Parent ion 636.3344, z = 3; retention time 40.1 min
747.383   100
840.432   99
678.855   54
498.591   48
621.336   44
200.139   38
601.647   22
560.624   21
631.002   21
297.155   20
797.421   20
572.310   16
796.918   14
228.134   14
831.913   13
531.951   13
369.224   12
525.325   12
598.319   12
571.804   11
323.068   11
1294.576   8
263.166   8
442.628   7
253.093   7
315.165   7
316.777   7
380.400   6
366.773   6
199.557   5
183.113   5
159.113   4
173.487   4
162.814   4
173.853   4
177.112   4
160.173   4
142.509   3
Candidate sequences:
1) NLSVHDVFLAGNDRPPR | 99%
PTMs: none; Molecular formula: C83H131N27O25; Theoretical neutral mass: 1905.9809 Da; Share of listed intensity explained: 71%; Backbone bonds with an ion: 9 of 16; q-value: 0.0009; Organism: Arabidopsis thaliana; Measured neutral mass: 1905.981 Da; Order taken from the database: F8-D13, P15-R17
Peak annotations:
m/z 200.139: a2+
m/z 228.134: b2+
m/z 253.093: internal HD
m/z 263.166: y4++
m/z 297.155: b3-H2O+
m/z 315.165: b3+
m/z 369.224: y3+
m/z 525.325: y4+
m/z 560.624: y15+++
m/z 571.804: y10++
m/z 598.319: y16+++
m/z 621.336: y11++
m/z 678.855: y12++
m/z 747.383: y13++
m/z 796.918: y14++
m/z 797.421: y14++ 13C
m/z 831.913: y15-NH3++
m/z 840.432: y15++

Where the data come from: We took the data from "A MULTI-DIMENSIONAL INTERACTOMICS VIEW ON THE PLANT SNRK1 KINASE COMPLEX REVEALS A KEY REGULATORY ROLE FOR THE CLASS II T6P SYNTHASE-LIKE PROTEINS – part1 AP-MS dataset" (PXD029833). Derived from Arabidopsis thaliana. Protease for the digest: trypsin.